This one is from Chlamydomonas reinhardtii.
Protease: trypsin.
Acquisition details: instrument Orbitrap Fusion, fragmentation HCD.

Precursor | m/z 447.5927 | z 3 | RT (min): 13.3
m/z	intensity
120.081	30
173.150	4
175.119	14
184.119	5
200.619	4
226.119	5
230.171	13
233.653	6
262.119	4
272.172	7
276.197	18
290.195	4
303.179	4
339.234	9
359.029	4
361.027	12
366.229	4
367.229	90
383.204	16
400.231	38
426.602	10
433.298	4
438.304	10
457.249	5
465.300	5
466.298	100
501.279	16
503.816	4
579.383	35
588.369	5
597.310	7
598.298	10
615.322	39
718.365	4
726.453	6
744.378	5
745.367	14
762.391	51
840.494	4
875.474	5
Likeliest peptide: (+229.16)-HVIFNTPQR - confident
Mods: a TMT 6/10/11-plex tag on the N-terminus; Calculated monoisotopic mass: 1339.7564 Da; Error: -0.1 ppm; Share of listed intensity explained: 87%; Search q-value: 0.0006; Measured neutral mass: 1339.756 Da
Labelled peaks: {"b2": 466.30, "b1": 367.23, "y6": 762.39, "y5": 615.32, "y3": 400.23, "b3": 579.38, "immonium F": 120.08, "y4": 501.28, "y3-NH3": 383.20, "y1": 175.12, "y6-NH3": 745.37, "cleaved tag": 230.17, "y5-NH3": 598.30, "a2": 438.30, "a1": 339.23, "y5-H2O": 597.31, "b4": 726.45, "b2(2+)": 233.65, "internal-PQ": 226.12, "y6-H2O": 744.38, "b1(2+)": 184.12, "y7": 875.47, "internal-FN": 262.12, "y3(2+)": 200.62, "y2": 303.18, "b3(2+)": 290.20, "b5": 840.49}